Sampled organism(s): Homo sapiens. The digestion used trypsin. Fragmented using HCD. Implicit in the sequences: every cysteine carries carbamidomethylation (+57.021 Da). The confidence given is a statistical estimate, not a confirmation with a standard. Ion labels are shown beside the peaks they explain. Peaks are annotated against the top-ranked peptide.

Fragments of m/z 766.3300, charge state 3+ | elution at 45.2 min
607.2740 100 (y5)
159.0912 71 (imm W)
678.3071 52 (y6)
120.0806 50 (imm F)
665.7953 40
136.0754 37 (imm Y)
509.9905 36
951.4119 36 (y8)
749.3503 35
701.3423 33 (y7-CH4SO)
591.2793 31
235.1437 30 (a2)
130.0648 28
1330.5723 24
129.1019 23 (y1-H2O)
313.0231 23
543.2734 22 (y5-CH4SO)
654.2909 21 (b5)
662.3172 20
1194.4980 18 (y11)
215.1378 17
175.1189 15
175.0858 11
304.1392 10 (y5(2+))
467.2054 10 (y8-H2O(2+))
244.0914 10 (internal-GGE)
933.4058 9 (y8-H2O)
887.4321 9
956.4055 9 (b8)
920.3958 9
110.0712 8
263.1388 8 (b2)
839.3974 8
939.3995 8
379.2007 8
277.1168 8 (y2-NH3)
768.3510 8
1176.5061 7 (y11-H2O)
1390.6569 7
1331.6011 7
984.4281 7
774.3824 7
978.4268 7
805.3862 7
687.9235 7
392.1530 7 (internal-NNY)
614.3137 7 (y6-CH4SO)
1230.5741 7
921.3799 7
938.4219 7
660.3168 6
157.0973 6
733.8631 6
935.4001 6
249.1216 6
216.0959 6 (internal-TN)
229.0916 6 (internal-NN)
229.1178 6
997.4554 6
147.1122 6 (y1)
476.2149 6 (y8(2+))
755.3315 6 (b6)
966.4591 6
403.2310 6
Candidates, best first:
- YVNNYTNSFGGEWSAPDTM[Oxidation]K: moderate
- YVNNYTNSFGGEW[Oxidation]SAPDTMK: very weak
The site of the modification is ambiguous.
Protein: Tripartite motif-containing protein 29 (TRIM29, Q14134); Position in protein: 450-469